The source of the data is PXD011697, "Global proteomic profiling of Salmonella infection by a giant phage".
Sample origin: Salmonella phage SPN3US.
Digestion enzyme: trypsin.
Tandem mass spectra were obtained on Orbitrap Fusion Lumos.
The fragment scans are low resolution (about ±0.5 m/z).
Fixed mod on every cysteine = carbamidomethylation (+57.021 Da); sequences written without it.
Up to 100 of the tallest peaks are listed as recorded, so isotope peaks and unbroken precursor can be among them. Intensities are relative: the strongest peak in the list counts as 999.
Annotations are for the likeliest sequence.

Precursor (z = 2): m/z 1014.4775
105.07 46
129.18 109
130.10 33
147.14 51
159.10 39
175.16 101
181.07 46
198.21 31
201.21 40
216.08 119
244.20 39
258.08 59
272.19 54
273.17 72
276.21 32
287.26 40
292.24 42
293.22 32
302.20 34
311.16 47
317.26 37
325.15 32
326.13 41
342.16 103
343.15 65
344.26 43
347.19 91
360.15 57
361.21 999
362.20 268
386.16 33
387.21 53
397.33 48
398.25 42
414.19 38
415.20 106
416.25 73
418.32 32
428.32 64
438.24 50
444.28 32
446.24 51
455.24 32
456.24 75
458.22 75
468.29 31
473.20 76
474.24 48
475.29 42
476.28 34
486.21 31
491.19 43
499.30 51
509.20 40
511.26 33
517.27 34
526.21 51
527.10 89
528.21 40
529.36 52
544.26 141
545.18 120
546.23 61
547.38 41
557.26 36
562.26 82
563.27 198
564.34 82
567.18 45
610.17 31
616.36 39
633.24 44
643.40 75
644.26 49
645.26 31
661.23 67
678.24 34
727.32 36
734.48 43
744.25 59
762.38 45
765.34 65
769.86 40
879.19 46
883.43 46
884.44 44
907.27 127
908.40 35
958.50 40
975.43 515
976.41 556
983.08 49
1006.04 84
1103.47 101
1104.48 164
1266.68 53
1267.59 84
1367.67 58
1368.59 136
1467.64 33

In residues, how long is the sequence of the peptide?
Residue count: 18.

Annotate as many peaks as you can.
175.16 = y1 | 361.21 = y2 | 476.28 = y3 | 563.27 = y4 | 678.24 = y5 | 765.34 = y6 | 975.43 = y8 | 1103.47 = y9 | 1266.68 = y10 | 1367.67 = y11 | 216.08 = b2 | 273.17 = b3 | 360.15 = b4 | 491.19 = b5 | 562.26 = b6 | 762.38 = b8 | 458.22 = y3-H2O | 958.50 = y8-NH3 | 342.16 = b4-H2O | 473.20 = b5-H2O | 544.26 = b6-H2O | 744.25 = b8-H2O | 633.24 = a7 | 907.27 = y16²⁺ or b9-H2O | 159.10 = Imm-W | 362.20 = y2 13C | 564.34 = y4 13C

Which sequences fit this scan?
1. SQGSMAVTYKPLSDSDWR 99%

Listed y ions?
y1, y2, y3, y4, y5, y6, y8, y9, y10 and y11.

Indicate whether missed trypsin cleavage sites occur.
The peptide contains none.

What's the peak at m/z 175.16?
Identity of m/z 175.16: y1 - the last residue (R), charge 1+.